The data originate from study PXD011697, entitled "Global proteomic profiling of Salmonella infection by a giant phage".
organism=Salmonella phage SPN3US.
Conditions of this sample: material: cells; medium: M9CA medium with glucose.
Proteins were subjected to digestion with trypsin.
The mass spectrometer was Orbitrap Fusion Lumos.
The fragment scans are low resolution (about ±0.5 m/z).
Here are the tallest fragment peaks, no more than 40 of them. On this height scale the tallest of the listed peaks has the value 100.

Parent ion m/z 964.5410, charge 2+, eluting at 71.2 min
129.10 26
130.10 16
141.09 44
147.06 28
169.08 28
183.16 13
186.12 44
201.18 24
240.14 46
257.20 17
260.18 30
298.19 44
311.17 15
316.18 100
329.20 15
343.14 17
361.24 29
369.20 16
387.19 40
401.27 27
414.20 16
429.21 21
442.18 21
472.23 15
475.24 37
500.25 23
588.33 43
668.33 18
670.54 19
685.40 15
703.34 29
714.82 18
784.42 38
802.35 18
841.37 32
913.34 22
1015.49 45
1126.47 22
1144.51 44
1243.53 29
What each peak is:
147.06	y1 +K
260.18	y2 +L
361.24	y3 +T
475.24	y4 +N
588.33	y5 +L
703.34	y6 +D
802.35	y7 +V
1015.49	y10 +GGV
1144.51	y11 +E
1243.53	y12 +V
714.82	y13(2+) +K[Carbamidomethyl]
201.18	b2 +LS
316.18	b3 +D
429.21	b4 +L
500.25	b5 +A
685.40	b6 +K[Carbamidomethyl]
784.42	b7 +V
913.34	b8 +E
129.10	y1-18
343.14	y3-18
183.16	b2-18
298.19	b3-18
668.33	b6-17
401.27	a4
472.23	a5
Peptide call: LSDLAK[Carbamidomethyl]VEGGVVDLNTLK
Probability: 0.90
Modified residues: carbamidomethylation on K6
Molecular formula: C84H146N22O29
Monoisotopic mass: 1927.0626 Da
Mass error: +2.5 ppm
Intensity explained: 66%
Bonds covered: 14 of 17
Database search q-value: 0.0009
Neutral mass: 1927.067 Da
Order not shown by the fragments: L1-S2, G9-V11